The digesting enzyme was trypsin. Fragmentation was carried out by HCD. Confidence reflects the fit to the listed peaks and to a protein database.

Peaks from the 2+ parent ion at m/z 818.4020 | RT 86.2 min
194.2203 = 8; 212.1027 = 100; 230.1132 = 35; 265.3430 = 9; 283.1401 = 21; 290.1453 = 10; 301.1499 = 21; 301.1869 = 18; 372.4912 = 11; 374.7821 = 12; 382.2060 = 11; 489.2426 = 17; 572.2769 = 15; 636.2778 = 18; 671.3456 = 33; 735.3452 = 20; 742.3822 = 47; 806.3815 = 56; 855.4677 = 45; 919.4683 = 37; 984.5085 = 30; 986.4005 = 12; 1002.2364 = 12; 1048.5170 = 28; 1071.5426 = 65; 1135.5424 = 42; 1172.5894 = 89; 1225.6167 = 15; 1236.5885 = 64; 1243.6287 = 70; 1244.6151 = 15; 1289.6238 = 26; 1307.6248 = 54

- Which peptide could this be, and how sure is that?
  GTAVATSELAVM(ox)AGADR
How sure: 99%
Not ruled out: n/a

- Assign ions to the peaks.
  212.1027 b3-H2O, 1172.5894 y12-CH4SO, 1243.6287 y13-CH4SO, 1071.5426 y11-CH4SO, 1236.5885 y12, 806.3815 y8, 1307.6248 y13, 742.3822 y8-CH4SO, 855.4677 y9-CH4SO, 1135.5424 y11, 919.4683 y9, 230.1132 b3, 671.3456 y7-CH4SO, 984.5085 y10-CH4SO, 1048.5170 y10, 1289.6238 y13-H2O, 735.3452 y7, 636.2778 y6, 489.2426 y5, 572.2769 y6-CH4SO, 382.2060 b5-H2O, 290.1453 y2

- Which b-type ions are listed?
  b3.

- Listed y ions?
  y2, y5, y6, y7, y8, y9, y10, y11, y12 and y13.